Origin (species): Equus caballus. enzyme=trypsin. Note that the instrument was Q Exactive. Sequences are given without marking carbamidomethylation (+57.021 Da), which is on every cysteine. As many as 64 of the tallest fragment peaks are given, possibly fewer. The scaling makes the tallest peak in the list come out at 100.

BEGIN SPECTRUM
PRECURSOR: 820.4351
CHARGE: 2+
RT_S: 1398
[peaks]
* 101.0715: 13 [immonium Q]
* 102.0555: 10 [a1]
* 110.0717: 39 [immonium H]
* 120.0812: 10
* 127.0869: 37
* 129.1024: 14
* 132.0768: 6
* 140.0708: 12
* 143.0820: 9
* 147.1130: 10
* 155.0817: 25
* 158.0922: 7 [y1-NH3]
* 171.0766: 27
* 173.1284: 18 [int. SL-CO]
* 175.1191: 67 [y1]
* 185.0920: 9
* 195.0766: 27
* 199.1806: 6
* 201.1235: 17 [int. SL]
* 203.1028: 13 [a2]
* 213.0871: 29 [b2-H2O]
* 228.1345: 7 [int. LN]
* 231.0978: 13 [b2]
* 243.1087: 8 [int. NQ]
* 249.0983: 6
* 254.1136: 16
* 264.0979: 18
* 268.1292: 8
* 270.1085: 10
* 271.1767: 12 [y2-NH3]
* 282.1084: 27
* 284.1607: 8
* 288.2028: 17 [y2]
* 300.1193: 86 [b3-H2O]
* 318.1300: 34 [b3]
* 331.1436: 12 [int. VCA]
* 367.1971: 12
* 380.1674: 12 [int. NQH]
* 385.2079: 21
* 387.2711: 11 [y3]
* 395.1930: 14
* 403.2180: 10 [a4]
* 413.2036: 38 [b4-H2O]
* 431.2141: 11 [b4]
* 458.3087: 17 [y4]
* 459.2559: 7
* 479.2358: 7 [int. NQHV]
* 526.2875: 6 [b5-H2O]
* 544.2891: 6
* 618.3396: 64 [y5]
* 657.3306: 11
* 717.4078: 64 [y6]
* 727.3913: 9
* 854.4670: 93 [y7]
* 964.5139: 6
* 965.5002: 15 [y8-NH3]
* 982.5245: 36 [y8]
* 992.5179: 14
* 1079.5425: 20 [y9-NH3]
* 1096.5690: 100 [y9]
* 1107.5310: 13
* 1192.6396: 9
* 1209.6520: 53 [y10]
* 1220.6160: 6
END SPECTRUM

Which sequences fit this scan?
ETSLLNQHVCAVIR - 99%

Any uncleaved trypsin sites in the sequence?
Missed cleavages: none.

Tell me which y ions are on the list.
y1, y2, y3, y4, y5, y6, y7, y8, y9 and y10.